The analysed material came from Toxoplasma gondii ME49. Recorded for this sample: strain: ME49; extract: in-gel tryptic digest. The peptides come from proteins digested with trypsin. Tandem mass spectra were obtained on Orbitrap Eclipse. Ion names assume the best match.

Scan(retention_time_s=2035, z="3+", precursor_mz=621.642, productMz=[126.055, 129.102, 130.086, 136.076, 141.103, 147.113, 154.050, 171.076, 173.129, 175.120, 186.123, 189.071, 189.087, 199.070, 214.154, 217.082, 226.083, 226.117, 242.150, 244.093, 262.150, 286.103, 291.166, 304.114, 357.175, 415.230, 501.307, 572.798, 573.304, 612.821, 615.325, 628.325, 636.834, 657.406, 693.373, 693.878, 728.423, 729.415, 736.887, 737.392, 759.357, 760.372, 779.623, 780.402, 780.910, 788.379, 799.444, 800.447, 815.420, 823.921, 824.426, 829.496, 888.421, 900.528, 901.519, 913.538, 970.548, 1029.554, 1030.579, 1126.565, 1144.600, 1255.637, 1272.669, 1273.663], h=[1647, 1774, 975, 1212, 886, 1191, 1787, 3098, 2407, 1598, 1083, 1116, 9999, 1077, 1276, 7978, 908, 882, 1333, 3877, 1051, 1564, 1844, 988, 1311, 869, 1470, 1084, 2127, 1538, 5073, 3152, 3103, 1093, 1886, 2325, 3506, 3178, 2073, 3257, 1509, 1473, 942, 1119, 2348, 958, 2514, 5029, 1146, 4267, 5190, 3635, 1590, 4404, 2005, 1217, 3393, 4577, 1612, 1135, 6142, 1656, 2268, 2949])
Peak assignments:
ion	m/z
y1-H2O	129.102
y1-NH3	130.086
y1	147.113
y2-H2O	186.123
a2	189.087
b2-H2O	199.070
b2	217.082
y5-H2O 2+	242.150
QD internal	244.093
b3-H2O	286.103
y3	291.166
b3	304.114
LQD internal	357.175
y5	501.307
y11 2+	572.798
y12-NH3 2+	628.325
y12 2+	636.834
y6	657.406
y13 2+	693.373
y13 2+ M+1	693.878
y14 2+	736.887
y14 2+ M+1	737.392
y15 2+	780.402
y16-NH3 2+	815.420
y16 2+	823.921
y16 2+ M+1	824.426
y8	829.496
y9	900.528
y10	1029.554
y11-H2O	1126.565
y11	1144.600
y12-NH3	1255.637
y12	1272.669
y12 M+1	1273.663
Candidates: {"SESSSLQDEATARPLSGK": "99%"}
Modified residues: none; Explained intensity: 61%; Bond coverage: 13 of 17; Source protein: ACR, COG2135 domain-containing protein (TGME49_251490, A0A125YTL9); Organism: Toxoplasma gondii; Residues the ladder does not order: S1-E2, T11-A12, P14-L15, S16-G17